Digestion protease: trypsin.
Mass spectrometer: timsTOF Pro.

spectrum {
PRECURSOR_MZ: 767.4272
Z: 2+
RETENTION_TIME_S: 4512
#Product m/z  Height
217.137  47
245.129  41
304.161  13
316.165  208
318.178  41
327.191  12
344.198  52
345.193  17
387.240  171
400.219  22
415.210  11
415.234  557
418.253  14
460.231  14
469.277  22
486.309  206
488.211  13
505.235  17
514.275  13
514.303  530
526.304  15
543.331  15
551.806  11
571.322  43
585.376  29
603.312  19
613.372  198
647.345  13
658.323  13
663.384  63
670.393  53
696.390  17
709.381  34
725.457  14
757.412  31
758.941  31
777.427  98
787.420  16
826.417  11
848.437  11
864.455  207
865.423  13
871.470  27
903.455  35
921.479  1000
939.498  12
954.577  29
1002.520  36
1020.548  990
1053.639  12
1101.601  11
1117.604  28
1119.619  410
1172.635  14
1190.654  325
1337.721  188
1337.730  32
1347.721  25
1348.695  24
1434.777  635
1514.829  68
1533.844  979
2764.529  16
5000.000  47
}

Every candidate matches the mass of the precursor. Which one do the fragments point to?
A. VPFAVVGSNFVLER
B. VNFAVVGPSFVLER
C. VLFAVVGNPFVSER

Best fit: A
Series b and y, matched ions: 17 for A, 6 for B and 3 for C.

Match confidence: 99%
Peak assignments: [(921.479, "y8"), (1020.548, "y9"), (1533.844, "p"), (1434.777, "y13"), (415.234, "b4"), (514.303, "b5"), (1119.619, "y10"), (1190.654, "y11"), (316.165, "internal PFA"), (864.455, "y7"), (486.309, "a5"), (613.372, "b6"), (1337.721, "y12"), (387.240, "a4"), (777.427, "y6"), (663.384, "y5"), (670.393, "b7"), (344.198, "b3"), (571.322, "internal PFAVVG"), (245.129, "internal PF"), (709.381, "y13-17^2"), (585.376, "a6"), (1117.604, "b11"), (871.470, "b9"), (400.219, "y3-17"), (1172.635, "y11-18"), (304.161, "y2"), (1101.601, "y10-18")]